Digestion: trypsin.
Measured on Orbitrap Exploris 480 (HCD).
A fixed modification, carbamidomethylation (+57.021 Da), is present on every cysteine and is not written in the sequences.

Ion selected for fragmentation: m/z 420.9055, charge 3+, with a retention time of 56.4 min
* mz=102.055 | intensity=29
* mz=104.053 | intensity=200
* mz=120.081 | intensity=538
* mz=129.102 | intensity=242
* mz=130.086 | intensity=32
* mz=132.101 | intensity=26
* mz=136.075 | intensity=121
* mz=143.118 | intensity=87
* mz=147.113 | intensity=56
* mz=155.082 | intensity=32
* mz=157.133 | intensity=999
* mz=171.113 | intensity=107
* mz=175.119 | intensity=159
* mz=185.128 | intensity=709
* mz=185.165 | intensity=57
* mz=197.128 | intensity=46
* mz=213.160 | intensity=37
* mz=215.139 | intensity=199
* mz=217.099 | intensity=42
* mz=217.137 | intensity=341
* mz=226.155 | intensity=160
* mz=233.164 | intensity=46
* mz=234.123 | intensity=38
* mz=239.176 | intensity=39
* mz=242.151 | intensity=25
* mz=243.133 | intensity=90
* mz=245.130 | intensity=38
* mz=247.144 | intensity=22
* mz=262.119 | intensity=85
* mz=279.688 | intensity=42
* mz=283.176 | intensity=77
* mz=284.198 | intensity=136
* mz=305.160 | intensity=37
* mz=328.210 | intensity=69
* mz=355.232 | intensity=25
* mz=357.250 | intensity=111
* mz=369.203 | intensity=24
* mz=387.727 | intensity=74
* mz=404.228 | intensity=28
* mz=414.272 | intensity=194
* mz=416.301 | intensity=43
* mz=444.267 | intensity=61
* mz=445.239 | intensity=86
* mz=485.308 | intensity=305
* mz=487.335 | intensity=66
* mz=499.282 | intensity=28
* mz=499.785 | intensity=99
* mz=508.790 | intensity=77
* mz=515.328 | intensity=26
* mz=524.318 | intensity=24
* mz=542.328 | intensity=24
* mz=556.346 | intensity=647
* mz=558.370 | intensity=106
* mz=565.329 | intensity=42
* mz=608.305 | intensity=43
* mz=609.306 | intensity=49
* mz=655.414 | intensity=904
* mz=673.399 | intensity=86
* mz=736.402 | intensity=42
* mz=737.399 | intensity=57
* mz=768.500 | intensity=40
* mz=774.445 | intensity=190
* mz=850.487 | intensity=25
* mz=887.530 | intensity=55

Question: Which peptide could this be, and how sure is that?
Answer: MIEITDAALRK
Reliability: 99%

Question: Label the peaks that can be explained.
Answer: 147.113 [y1] | 416.301 [y3] | 487.335 [y4] | 558.370 [y5] | 279.688 [y5++] | 673.399 [y6] | 774.445 [y7] | 387.727 [y7++] | 887.530 [y8] | 444.267 [y8++] | 508.790 [y9++] | 565.329 [y10++] | 245.130 [b2] | 129.102 [y1-H2O] | 130.086 [y1-NH3] | 499.785 [y9-H2O++] | 217.137 [a2] | 102.055 [immonium E] | 104.053 [immonium M]
Further peaks fit a co-eluting peptide: ALVAAGPKL, charge 2, m/z 420.27; its peaks: 132.101 [y1] | 185.128 [b2] | 284.198 [b3] | 355.232 [b4] | 357.250 [y3] | 414.272 [y4] | 485.308 [y5] | 556.346 [y6] | 655.414 [y7] | 768.500 [y8]